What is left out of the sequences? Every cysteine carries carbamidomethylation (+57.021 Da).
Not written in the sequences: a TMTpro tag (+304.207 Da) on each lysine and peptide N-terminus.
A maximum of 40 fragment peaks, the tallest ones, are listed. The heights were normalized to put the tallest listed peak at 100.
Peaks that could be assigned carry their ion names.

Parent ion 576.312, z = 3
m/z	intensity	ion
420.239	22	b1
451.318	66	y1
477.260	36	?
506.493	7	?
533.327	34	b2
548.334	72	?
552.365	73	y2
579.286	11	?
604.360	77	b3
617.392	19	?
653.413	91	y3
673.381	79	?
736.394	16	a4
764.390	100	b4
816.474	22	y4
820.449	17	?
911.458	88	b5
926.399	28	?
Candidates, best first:
1. DLACFYTTK, 0.90
Molecular formula: C66[13C]14H125N13[15N]4O22S
Calculated monoisotopic mass: 1725.9257 Da
Bond coverage: 8 of 8
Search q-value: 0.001
Precursor neutral mass: 1725.914 Da

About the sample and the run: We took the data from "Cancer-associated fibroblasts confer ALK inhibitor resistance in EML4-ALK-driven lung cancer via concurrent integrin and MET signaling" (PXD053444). The sample originates from Homo sapiens. Sample conditions: run type: fraction series; extract: whole proteome (no phospho-enrichment); tmt channels: vehicle (DMSO) or ALK inhibitor (AL1), monoculture or coculture with fibroblasts, 4 replicates each; fraction: 20. The enzyme used for digestion was trypsin. The data come from Q Exactive.